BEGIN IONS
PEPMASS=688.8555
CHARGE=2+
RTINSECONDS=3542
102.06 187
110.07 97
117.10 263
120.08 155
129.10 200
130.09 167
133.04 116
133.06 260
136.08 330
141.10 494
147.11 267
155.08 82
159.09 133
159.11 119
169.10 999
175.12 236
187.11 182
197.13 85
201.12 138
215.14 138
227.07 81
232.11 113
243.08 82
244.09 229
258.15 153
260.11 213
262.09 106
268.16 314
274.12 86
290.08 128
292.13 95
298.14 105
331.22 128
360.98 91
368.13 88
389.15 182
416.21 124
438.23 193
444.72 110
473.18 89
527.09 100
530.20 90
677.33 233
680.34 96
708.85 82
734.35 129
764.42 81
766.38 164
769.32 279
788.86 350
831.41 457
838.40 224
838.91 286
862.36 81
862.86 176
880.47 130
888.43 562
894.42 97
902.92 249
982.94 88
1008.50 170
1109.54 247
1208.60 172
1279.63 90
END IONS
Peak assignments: y1 +K (147.11) | y3 +YQ (438.23) | y6 +VNI (764.42) | y8 +ED (1008.50) | y9 +T (1109.54) | y10 +V (1208.60) | y11 +A (1279.63) | b2 +PA (169.10) | b3 +V (268.16) | y1-H2O (129.10) | y1-NH3 (130.09) | y2-NH3 (258.15) | a2 (141.10) | precursor-NH3^2 (680.34) | immonium E (102.06) | immonium Y (136.08)
Ranked matches: {"PAVTEDVNIYQK": "near certain"}
Formula: C61H97N15O21 | Monoisotopic mass: 1375.6983 Da | Matched intensity: 35% | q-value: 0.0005 | From protein: Zinc finger protein castor homolog 1 (Casz1, Q9CWL2) | Measured neutral mass: 1375.696 Da

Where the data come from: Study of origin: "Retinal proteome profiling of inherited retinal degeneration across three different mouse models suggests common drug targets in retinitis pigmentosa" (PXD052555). Species: Mus musculus. Sample conditions: material: retina; genotype: wild type; health: healthy; time: postnatal day 38; setting: dark rearing to postnatal day 28, then cyclic light rearing for 9 days; sex: female. Peptides were produced with trypsin as the protease. Fragmentation was carried out by HCD, with Q Exactive as the instrument.